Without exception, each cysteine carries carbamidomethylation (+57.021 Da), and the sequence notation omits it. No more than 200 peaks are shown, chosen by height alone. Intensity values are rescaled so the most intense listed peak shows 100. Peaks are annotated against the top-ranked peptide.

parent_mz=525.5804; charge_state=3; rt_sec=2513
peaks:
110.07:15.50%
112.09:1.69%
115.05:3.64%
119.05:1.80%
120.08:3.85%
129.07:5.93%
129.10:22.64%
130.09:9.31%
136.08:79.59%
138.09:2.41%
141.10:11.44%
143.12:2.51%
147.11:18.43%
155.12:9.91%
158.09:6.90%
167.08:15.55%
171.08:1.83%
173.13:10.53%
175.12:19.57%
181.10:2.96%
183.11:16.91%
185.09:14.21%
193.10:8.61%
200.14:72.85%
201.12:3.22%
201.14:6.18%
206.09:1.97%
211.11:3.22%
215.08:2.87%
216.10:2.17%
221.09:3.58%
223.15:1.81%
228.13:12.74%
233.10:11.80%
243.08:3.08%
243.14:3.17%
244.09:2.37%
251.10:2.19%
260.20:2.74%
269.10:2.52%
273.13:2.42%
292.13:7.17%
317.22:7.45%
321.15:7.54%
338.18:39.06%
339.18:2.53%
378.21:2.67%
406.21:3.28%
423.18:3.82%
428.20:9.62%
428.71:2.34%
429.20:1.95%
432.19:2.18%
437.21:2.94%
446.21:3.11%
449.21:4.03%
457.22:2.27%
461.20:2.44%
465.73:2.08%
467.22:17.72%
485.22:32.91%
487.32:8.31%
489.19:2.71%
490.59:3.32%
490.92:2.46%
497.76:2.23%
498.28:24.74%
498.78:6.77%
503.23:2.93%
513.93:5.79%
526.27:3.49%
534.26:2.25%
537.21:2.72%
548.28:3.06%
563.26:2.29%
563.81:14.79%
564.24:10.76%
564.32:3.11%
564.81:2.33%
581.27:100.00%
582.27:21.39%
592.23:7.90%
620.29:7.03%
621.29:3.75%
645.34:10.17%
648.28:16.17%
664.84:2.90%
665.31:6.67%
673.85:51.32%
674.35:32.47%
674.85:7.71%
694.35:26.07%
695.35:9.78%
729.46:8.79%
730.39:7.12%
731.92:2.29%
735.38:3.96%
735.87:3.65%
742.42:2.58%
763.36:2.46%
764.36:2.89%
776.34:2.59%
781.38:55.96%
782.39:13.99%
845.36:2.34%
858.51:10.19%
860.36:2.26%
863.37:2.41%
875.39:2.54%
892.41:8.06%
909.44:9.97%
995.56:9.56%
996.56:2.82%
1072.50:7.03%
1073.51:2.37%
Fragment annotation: y1 +R (175.12) | y2 +Y (338.18) | y3 +E (467.22) | y4 +N (581.27) | y5 +L (694.35) | y6 +S (781.38) | y7 +Q (909.44) | y8 +Y (1072.50) | b3 +EMK(+114.04) (503.23) | y1-NH3 (158.09) | y2-NH3 (321.15) | y3-H2O (449.21) | y4-H2O (563.26) | y4-NH3 (564.24) | y6-NH3 (764.36) | y7-NH3 (892.41) | b2-H2O (243.08) | b3-H2O (485.22) | b4-H2O (648.28) | b5-H2O (776.34) | b6-H2O (863.37) | b6-H2O++ (432.19) | a2 (233.10) | SL-CO internal (173.13) | SL-H2O internal (183.11) | LN-CO internal (200.14) | SL internal (201.12) | QS internal (216.10) | LN internal (228.13) | NE internal (244.09) | YQ internal (292.13) | K(+114.04)Y-CO internal (378.21) | K(+114.04)Y internal (406.21) | MK(+114.04)YQ internal (665.31) | imm(R-NH3) (112.09) | imm(Y) (136.08) | LN-CO internal iso1 (201.14) | y2 iso1 (339.18) | y4 iso1 (582.27) | y5 iso1 (695.35) | y6 iso1 (782.39) | y8 iso1 (1073.51)
Top hit: EMK(+114.04)YQSLNEYR
ID confidence: 99%
Chemical formula: C67H103N19O23S
Monoisotopic mass: 1573.7195 Da
Mass error: -0.1 ppm
Share of listed intensity explained: 58%
Stretches of unproven order: E1-K3

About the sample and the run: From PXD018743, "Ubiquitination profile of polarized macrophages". organism=Mus musculus. Sample details: material: macrophages; treatment: lipopolysaccharide; extract: K-ε-GG ubiquitin remnant peptide enrichment. Proteins were cut into peptides with trypsin. Instrument and fragmentation method: Q Exactive, HCD.